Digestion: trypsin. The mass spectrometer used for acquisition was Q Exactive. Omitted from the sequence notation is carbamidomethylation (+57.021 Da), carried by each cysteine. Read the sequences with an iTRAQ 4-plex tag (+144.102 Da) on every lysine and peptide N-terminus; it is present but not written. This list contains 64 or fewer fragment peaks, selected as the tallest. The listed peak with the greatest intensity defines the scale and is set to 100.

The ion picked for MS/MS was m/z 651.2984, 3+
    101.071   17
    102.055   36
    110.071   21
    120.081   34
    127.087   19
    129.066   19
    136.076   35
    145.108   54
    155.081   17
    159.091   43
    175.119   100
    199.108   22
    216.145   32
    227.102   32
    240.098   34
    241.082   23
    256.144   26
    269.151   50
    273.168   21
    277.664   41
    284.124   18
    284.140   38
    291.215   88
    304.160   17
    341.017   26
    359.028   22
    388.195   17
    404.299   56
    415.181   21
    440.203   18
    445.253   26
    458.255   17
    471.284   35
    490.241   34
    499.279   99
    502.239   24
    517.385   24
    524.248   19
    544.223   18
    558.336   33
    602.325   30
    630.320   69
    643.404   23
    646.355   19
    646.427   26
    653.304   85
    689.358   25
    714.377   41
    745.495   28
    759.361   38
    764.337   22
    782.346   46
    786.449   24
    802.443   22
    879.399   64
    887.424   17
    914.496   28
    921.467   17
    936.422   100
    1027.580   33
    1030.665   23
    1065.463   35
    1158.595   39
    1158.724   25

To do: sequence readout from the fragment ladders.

The precursor at m/z 651.2984 with charge 3+ has a neutral mass of 1950.873 Da.

From a start of water plus a proton (19.018), the y ions read from the C-terminal end:
y1 175.119: +156.101 = R
y2 304.160: +129.041 = E
y3 490.241: +186.081 = W
y4 653.304: +163.063 = Y
y5 782.346: +129.042 = E
y6 879.399: +97.053 = P
y7 936.422: +57.023 = G
y8 1065.463: +129.041 = E
Remainder from the last y ion to MH+: 886.42 = residues not identified by this step

Starting from a proton (1.007), the b series reads from the N-terminus:
b1 216.145: +215.138 = A with the terminal +144.10
b3 499.279: +283.134 = a gap consistent with P + W
b4 630.320: +131.041 = M
b5 759.361: +129.041 = E
b6 887.424: +128.063 = Q

The steps fix A<283.134>MEQEGPEYWER, where a mass stands for residues that they leave open.

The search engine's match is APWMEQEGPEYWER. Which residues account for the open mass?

- PW: calculated 283.132, observed 283.134
Calculated mass 1950.869 Da; observed 1950.873 Da.

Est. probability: 0.99
Assignments:
175.12 y1
304.16 y2
490.24 y3
653.30 y4
782.35 y5
879.40 y6
440.20 y6^2
936.42 y7
1065.46 y8
216.15 b1
499.28 b3
630.32 b4
759.36 b5
887.42 b6
764.34 y5-18
471.28 a3
602.33 a4
127.09 int. GP-28
155.08 int. GP
199.11 int. PE-28
227.10 int. PE
256.14 int. PW-28
284.12 int. EGP
284.14 int. PW
415.18 int. PWM
544.22 int. PWME
101.07 imm Q
102.06 imm E
136.08 imm Y
159.09 imm W
145.11 whole tag